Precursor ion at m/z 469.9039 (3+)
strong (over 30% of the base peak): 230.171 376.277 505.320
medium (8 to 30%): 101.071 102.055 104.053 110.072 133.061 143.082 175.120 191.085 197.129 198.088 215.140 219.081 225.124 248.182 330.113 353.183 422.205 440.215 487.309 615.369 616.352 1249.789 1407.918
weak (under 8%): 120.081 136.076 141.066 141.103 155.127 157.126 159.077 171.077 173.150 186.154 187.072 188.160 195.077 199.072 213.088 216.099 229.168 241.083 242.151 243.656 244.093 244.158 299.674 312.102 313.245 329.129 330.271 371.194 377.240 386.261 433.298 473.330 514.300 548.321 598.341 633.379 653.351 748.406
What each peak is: 376.277 = y1 +K[TMT6plex] | 505.320 = y2 +E | 633.379 = y3 +Q | 748.406 = y4 +D | 371.194 = b3 +ELQ | 487.309 = y2-H2O | 244.158 = y2-H2O++ | 615.369 = y3-H2O | 616.352 = y3-NH3 | 225.124 = b2-H2O | 353.183 = b3-H2O | 440.215 = b4-H2O | 102.055 = a1 | 215.140 = a2 | 101.071 = Imm-Q | 104.053 = Imm-M | 230.171 = cleaved tag
Putative peptide: ELQSMADQEK[TMT6plex] [high, 99%]
Mods: a TMT 6/10/11-plex tag on K10 | Calculated monoisotopic mass: 1406.6914 Da | Mass error: -1.1 ppm | Bond coverage: 5 of 9 | From protein: Pyrroline-5-carboxylate reductase 2 (PYCR2, Q96C36) | Protein positions: 267-276 | Organism: Homo sapiens | Observed mass: 1406.690 Da | Residues whose order the peaks leave open: E1-Q3, S4-A6

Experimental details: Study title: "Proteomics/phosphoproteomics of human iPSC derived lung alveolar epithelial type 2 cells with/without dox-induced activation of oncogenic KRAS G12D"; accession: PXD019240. The sample originates from Homo sapiens. Sample details: strain: iPSC line with NKX2-1 GFP and SFTPC tdTomato reporters; material: iPSC-derived alveolar epithelial type 2 cells; genotype: doxycycline-inducible KRAS G12D in AAVS1; extract: whole proteome; tmt mix: doxycycline vs vehicle. Proteolysis was carried out with trypsin. Tandem mass spectra were obtained on Q Exactive HF-X. These are deconvoluted peaks, so an ion of higher charge, the precursor included, can appear at its 1+ m/z.